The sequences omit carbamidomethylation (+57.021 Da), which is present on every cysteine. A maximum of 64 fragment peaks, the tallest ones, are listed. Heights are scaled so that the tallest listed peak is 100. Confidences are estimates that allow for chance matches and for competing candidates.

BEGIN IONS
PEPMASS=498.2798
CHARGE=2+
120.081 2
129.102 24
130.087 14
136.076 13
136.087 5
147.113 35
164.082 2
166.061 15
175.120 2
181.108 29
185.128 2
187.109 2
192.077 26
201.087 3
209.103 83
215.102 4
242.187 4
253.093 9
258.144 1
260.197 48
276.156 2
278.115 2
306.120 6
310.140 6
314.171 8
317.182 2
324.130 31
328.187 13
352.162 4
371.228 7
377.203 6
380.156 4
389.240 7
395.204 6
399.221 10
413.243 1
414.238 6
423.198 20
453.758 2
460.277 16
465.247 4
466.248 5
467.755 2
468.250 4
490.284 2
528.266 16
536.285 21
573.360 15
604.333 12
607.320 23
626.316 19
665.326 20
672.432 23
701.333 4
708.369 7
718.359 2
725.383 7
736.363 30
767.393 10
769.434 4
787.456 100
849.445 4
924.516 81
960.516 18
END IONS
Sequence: AHDVLAELK
Chance of being right: 99%
Elemental formula: C44H74N12O14; Calculated mass: 994.5447 Da; Precursor mass error: +0.3 ppm; Intensity explained: 76%; Cleavages seen: 8 of 8; Measured neutral mass: 994.545 Da; Residues whose order the peaks leave open: none
Labelled peaks: 129.102 y(1)-18, 130.087 y(1)-17, 147.113 y(1), 181.108 a(2), 185.128 LA internal, 187.109 DV-28 internal, 201.087 AE internal, 209.103 b(2), 215.102 DV internal, 242.187 y(2)-18, 253.093 HD internal, 260.197 y(2), 306.120 b(3)-18, 314.171 LAE internal, 324.130 b(3), 328.187 DVL internal, 352.162 HDV internal, 371.228 y(3)-18, 389.240 y(3), 395.204 a(4), 399.221 DVLA internal, 413.243 VLAE internal, 423.198 b(4), 453.758 y(8)-18^2, 460.277 y(4), 465.247 HDVL internal, 536.285 b(5), 573.360 y(5), 607.320 b(6), 672.432 y(6), 708.369 a(7), 718.359 b(7)-18, 736.363 b(7), 787.456 y(7), 849.445 b(8), 924.516 y(8)

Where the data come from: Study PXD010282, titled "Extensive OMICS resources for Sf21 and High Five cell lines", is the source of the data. The study covers Spodoptera frugiperda and Trichoplusia ni. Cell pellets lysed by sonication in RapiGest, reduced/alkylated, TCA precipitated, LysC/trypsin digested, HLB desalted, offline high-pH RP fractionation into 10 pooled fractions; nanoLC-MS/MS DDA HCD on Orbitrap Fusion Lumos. Recorded for this sample: strain: High Five; material: cells; extract: tryptic peptides, high pH reversed-phase prefractionated; method: MaxQuant Andromeda peak list, HCD FTMS. The enzyme used for digestion was trypsin. Fragment m/z values are singly charged equivalents where a charge could be assigned, and as recorded otherwise.